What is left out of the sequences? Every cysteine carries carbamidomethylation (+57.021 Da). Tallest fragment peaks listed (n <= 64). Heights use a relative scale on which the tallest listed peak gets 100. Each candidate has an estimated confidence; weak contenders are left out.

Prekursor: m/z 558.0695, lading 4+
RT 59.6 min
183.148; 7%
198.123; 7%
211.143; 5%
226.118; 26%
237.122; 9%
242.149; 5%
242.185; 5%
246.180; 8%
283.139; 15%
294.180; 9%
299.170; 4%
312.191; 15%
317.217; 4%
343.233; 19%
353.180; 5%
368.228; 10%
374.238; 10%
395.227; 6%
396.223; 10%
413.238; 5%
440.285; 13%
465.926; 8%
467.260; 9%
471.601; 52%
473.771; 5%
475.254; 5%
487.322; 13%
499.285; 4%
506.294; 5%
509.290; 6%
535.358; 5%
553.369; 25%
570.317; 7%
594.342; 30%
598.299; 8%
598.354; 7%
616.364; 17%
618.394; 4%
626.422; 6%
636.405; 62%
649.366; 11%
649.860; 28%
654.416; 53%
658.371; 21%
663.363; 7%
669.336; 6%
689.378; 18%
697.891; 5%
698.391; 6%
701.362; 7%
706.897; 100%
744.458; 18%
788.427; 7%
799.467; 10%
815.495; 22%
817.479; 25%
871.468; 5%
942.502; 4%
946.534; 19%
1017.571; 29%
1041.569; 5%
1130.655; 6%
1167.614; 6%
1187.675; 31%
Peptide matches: {"KLTPITYPQGLAMAKEIGAVK": 0.99}
Modified residues: none
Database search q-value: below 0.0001
Order taken from the database: K1-L2, V20-K21
Ion assignments:
ion	m/z
y14^2	706.897
b6-H2O	636.405
b6	654.416
y14^3	471.601
y12	1187.675
y12^2	594.342
y10	1017.571
y13-NH3^2	649.860
int. PQ	226.118
b5	553.369
b7	817.479
y8	815.495
y13^2	658.371
y9	946.534
b3	343.233
y7	744.458
y6	616.364
int. PQG	283.139
int. LTP	312.191
b4	440.285
y5	487.322
y13-H2O^2	649.366
y4	374.238
b7-H2O	799.467
int. PQGL	396.223
int. LTP-H2O	294.180
int. PQGLA	467.260
int. PQGLAM	598.299
y2	246.180
int. PQ-CO	198.123
y19^3	663.363
y6-H2O	598.354
int. PI-CO	183.148
y15^2	788.427
y10^2	509.290
y11	1130.655
y14-NH3^2	698.391
a6	626.422
b5-H2O	535.358
int. PI	211.143
int. GLA	242.149
int. TPIT	413.238
y9^2	473.771
int. PITY	475.254
b2	242.185
y14-H2O^2	697.891
int. QGL	299.170
y3	317.217

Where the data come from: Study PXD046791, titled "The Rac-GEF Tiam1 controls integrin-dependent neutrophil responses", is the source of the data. The sample was prepared from Mus musculus. Experimental condition: material: neutrophils; treatment: fMLP; bait GST-Rac1-G15A; extract: GST-Rac1-G15A pull-down, high-pH reversed-phase fractions. The protease here was trypsin. Spectra from Orbitrap Fusion Lumos, fragmentation method HCD.